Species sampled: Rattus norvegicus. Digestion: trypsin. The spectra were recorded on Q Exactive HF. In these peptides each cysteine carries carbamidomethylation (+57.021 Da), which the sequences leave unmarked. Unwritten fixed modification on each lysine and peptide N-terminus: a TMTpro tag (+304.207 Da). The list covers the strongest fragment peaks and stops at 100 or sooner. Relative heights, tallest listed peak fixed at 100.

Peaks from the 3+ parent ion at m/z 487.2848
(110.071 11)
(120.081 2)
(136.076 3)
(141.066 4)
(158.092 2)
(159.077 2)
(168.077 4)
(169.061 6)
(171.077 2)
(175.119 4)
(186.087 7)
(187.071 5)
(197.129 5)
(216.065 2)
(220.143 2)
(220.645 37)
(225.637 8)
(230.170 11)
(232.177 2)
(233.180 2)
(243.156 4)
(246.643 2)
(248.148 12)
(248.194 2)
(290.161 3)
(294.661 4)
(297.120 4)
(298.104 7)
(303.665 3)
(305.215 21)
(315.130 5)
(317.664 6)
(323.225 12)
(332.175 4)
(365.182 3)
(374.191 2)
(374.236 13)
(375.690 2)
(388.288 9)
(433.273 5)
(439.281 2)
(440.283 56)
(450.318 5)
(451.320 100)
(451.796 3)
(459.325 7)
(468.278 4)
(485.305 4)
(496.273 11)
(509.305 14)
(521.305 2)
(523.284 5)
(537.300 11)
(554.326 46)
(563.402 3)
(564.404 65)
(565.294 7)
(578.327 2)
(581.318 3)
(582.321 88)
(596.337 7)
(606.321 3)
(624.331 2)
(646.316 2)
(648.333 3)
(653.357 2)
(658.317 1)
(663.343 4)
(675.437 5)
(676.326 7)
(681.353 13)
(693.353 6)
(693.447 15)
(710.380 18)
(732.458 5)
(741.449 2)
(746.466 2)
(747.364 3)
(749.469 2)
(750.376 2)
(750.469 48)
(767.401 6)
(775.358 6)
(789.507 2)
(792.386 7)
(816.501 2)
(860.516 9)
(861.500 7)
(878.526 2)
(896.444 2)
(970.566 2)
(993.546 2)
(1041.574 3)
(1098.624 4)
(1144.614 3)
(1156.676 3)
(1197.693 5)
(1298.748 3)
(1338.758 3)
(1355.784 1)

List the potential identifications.
NYQGELK (99%)

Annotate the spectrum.
136.076 Y immonium; 158.092 internal QG-CO; 159.077 internal GE-CO; 169.061 internal GE-H2O; 186.087 internal QG; 187.071 internal GE; 297.120 internal QGE-H2O; 305.215 tag ion; 315.130 internal QGE; 451.320 y1+; 554.326 a2+; 564.404 y2+; 565.294 b2-NH3+; 582.321 b2+; 675.437 y3-H2O+; 693.353 b3-NH3+; 693.447 y3+; 710.380 b3+; 732.458 y4-H2O+; 750.376 b4-NH3+; 750.469 y4+; 767.401 b4+; 860.516 y5-H2O+; 861.500 y5-NH3+; 878.526 y5+; 896.444 b5+

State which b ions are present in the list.
b2, b3, b4 and b5.